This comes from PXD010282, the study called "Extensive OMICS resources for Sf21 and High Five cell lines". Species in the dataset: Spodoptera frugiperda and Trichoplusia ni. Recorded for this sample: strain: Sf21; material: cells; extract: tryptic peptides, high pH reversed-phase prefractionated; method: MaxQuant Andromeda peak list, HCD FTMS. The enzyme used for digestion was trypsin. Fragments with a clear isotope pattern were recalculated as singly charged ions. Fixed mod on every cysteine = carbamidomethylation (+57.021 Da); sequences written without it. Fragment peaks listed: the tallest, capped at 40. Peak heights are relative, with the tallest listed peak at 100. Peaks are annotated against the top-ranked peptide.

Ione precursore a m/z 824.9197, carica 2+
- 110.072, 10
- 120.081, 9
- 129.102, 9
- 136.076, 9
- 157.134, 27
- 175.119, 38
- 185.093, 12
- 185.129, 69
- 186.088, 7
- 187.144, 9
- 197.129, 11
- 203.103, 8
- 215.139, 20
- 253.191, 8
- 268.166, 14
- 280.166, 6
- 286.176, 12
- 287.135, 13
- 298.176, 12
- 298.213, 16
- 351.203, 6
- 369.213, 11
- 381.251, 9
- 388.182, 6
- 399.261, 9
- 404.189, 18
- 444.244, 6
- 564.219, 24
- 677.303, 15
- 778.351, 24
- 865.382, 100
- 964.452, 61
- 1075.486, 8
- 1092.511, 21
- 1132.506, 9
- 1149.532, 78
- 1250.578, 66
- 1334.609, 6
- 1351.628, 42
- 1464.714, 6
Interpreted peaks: 157.134 [a2]; 175.119 [y1]; 185.093 [int TT-H2O]; 185.129 [b2]; 186.088 [int GQ]; 187.144 [int LT-CO]; 197.129 [int LT-H2O]; 203.103 [int TT]; 215.139 [int LT]; 268.166 [int ALT-H2O]; 286.176 [int ALT]; 287.135 [int TGQ]; 298.213 [b3]; 381.251 [b4-H2O]; 388.182 [int TTGQ]; 399.261 [b4]; 404.189 [y4]; 564.219 [y5]; 677.303 [y6]; 778.351 [y7]; 865.382 [y8]; 964.452 [y9]; 1075.486 [y10-NH3]; 1092.511 [y10]; 1132.506 [y11-NH3]; 1149.532 [y11]; 1250.578 [y12]; 1334.609 [y13-NH3]; 1351.628 [y13]; 1464.714 [y14]
Assignment: LALTTGQVSTLCGGDR
ID confidence: near certain
Alternative assignments: n/a
Modified residues: only the fixed ones
Molecular formula: C67H117N21O25S
Monoisotopic mass: 1647.8250 Da
Mass error: -0.1 ppm
Share of listed intensity explained: 90%
Neutral mass: 1647.825 Da